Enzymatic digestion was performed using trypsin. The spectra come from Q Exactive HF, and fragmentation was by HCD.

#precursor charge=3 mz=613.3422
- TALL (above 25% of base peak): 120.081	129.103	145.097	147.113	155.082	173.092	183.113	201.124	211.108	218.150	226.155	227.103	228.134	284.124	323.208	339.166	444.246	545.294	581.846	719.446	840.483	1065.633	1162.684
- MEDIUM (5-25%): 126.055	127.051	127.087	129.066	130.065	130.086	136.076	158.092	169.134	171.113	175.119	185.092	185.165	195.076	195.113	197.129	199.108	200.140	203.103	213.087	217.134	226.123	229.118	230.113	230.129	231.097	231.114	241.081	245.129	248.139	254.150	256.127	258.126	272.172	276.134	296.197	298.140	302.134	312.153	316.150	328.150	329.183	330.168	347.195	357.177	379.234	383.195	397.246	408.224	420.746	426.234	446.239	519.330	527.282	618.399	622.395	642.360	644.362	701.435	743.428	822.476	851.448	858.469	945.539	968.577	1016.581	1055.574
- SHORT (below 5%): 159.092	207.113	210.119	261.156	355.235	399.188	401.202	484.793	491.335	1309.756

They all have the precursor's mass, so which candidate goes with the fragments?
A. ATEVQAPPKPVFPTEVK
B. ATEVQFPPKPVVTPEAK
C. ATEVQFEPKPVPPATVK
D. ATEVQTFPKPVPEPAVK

Candidate B, ATEVQFPPKPVVTPEAK.

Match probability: 0.99
Interpreted peaks: 147.11 -> y1, 218.15 -> y2, 347.20 -> y3, 444.25 -> y4, 545.29 -> y5, 644.36 -> y6, 743.43 -> y7, 840.48 -> y8, 420.75 -> y8++, 968.58 -> y9, 484.79 -> y9++, 1065.63 -> y10, 1162.68 -> y11, 581.85 -> y11++, 1309.76 -> y12, 173.09 -> b2, 302.13 -> b3, 401.20 -> b4, 129.10 -> y1-H2O, 130.09 -> y1-NH3, 200.14 -> y2-H2O, 201.12 -> y2-NH3, 329.18 -> y3-H2O, 330.17 -> y3-NH3, 426.23 -> y4-H2O, 527.28 -> y5-H2O, 822.48 -> y8-H2O, 155.08 -> b2-H2O, 284.12 -> b3-H2O, 383.20 -> b4-H2O, 145.10 -> a2, 169.13 -> int. PV-CO, 171.11 -> int. TP-CO, 195.11 -> int. PP, 197.13 -> int. PV, 199.11 -> int. TP, 203.10 -> int. TE-CO, 211.11 -> int. EV-H2O, 213.09 -> int. TE-H2O, 217.13 -> int. FP-CO, 226.16 -> int. PK, 227.10 -> int. PE, 228.13 -> int. VQ, 229.12 -> int. EV, 231.10 -> int. TE, 245.13 -> int. FP, 248.14 -> int. QF-CO, 276.13 -> int. QF, 296.20 -> int. PVV, 298.14 -> int. PEA, 323.21 -> int. PPK, 328.15 -> int. TPE, 339.17 -> int. EVQ-H2O, 357.18 -> int. EVQ, 397.25 -> int. PVVT, 399.19 -> int. TPEA, 519.33 -> int. PPKPV, 618.40 -> int. PPKPVV, 622.40 -> int. PKPVVT, 120.08 -> F immonium